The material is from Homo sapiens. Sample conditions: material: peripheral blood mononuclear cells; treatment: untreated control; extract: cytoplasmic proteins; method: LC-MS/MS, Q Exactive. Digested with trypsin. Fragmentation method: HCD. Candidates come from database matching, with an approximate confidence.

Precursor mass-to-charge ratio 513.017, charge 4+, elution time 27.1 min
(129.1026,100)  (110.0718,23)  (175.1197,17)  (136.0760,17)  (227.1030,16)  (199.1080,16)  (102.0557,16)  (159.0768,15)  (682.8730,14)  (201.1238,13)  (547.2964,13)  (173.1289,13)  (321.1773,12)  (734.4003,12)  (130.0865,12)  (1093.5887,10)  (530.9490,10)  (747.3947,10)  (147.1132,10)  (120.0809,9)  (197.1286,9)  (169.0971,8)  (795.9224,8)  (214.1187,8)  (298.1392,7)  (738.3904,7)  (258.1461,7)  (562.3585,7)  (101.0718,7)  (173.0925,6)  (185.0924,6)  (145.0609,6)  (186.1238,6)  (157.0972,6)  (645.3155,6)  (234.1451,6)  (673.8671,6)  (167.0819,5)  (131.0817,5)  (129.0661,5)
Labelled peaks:
y1 +K 147.1132
y2 +S 234.1451
y3 +S 321.1773
y5 +LK 562.3585
y7 +GD 734.4003
y11 1093.5887
y11++ 547.2964
y14++ +ASI 682.8730
y15++ +E 747.3947
y16++ +P 795.9224
y16+++ 530.9490
b3 +GGV 214.1187
y1-H2O 129.1026
y1-NH3 130.0865
y14-H2O++ 673.8671
y15-H2O++ 738.3904
a3 186.1238
internal GVT 258.1461
internal PEA 298.1392
immonium E 102.0557
Candidate sequences: {"GGVTGSPEASISGSKGDLKSSK": "highly likely"}
Calculated monoisotopic mass: 2048.0386 Da
Measured neutral mass: 2048.039 Da
Order taken from the database: G1-V3, T4-S6, A9-I11, S12-K15, G16-D17, L18-K19